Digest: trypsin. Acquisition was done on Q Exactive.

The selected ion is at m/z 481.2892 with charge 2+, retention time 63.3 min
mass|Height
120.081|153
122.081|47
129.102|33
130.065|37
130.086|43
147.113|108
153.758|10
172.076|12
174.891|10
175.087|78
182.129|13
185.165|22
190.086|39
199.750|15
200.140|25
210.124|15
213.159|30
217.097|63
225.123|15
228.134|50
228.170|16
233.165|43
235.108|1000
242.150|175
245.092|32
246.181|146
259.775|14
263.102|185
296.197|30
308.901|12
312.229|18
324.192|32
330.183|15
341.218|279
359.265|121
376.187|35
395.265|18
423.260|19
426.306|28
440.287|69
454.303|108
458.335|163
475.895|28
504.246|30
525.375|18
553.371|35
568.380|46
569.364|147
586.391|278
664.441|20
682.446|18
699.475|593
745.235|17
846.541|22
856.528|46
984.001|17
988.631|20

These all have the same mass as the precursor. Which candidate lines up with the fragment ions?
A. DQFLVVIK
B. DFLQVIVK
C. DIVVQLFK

B (DFLQVIVK). Count the b and y ions that match: 5 for A, 10 for B and 2 for C.

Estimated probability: 0.99
Peaks accounted for:
147.113  y1 +K
246.181  y2 +V
359.265  y3 +I
458.335  y4 +V
586.391  y5 +Q
699.475  y6 +L
846.541  y7 +F
263.102  b2 +DF
376.187  b3 +L
504.246  b4 +Q
129.102  y1-H2O
130.086  y1-NH3
228.170  y2-H2O
569.364  y5-NH3
682.446  y6-NH3
245.092  b2-H2O
235.108  a2
185.165  int(VI-CO)
200.140  int(QV-CO)
213.159  int(VI)
228.134  int(QV)
242.150  int(LQ)
312.229  int(VIV)
341.218  int(LQV)
440.287  int(QVIV)
454.303  int(LQVI)
120.081  Imm-F